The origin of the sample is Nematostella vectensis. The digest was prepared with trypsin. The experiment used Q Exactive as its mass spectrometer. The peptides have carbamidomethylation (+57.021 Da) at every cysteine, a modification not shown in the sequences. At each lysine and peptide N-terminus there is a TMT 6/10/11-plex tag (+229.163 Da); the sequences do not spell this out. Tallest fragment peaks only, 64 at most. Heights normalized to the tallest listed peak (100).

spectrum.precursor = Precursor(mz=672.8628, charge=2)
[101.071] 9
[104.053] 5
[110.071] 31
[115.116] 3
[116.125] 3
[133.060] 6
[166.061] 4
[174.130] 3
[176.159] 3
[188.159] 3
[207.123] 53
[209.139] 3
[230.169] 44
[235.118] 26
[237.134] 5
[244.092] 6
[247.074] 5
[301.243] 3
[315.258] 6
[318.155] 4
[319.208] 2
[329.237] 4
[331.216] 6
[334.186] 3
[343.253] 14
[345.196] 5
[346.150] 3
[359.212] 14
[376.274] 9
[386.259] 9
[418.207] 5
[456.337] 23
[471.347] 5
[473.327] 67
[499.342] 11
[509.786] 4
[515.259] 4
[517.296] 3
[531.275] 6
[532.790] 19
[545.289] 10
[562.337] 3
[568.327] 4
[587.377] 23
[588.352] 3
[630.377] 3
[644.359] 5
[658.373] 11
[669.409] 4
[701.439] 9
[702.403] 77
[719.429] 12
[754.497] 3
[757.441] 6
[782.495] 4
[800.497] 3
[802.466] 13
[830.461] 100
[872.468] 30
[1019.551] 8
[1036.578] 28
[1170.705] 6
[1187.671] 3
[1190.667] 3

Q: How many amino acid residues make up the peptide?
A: 9 residues long.

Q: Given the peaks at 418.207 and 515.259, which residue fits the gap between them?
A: The interval measures 97.052 and matches proline (P), residue mass 97.053.

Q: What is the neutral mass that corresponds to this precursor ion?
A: With 1.00728 as the proton mass, (m/z − 1.00728) × 2 = 1343.711 Da.

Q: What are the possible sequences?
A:
  LLMDQPHVY	0.99

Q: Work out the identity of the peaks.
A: 101.071 (imm Q) | 104.053 (imm M) | 110.071 (imm H) | 230.169 (whole tag) | 315.258 (a1) | 334.186 (internal PHV) | 343.253 (b1) | 418.207 (y3) | 456.337 (b2) | 515.259 (y4) | 532.790 (b7(2+)) | 587.377 (b3) | 702.403 (b4) | 802.466 (a5) | 830.461 (b5)

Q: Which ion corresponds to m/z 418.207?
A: Peak m/z 418.207 -> y3: the last 3 residues (HVY), charge 1+.